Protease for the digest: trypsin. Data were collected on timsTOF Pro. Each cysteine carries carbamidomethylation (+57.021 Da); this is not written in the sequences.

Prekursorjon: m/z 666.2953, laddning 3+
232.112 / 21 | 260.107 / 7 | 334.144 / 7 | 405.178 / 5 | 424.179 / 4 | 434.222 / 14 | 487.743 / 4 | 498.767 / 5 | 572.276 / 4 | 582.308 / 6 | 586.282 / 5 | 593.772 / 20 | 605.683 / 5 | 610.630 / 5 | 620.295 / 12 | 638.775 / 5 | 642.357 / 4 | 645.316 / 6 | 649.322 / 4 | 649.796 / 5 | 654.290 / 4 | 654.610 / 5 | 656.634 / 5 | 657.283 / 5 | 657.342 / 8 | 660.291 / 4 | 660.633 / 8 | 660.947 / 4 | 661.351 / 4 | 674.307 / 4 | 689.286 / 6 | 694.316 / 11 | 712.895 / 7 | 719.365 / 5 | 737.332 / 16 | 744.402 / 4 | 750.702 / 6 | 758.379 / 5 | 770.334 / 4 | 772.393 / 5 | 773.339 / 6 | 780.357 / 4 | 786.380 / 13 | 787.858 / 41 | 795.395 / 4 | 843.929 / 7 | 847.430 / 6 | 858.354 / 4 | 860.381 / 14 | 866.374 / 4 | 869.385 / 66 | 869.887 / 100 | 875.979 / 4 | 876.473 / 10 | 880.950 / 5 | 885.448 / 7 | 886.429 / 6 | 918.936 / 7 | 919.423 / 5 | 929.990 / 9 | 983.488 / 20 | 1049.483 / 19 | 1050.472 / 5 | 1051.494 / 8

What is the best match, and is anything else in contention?
CVYTSAEHSDQVWCVR
Probability correct: 99%

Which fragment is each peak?
y3 +CVR (434.222); y4 +W (620.295); y5 +V (719.365); y6 +Q (847.430); y8 +SD (1049.483); y9++ +H (593.772); y12++ +SAE (737.332); y13++ +T (787.858); y14++ +Y (869.385); y15++ +V (918.936); b2 +CV (260.107); b12++ (689.286); y10-NH3++ (649.796); y14-H2O++ (860.381); b13-H2O++ (773.339); a2 (232.112); precursor-H2O+++ (660.291); y14++ 13C (869.887)

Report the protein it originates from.
EML-like second beta-propeller domain-containing protein (EDS130_LOCUS2306, A0A813PDY5, Adineta ricciae), residues 269 to 284; the same sequence is also encoded elsewhere (other genes: 2).

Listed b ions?
b2 and b12.

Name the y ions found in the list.
y3, y4, y5, y6, y8, y9, y12, y13, y14 and y15.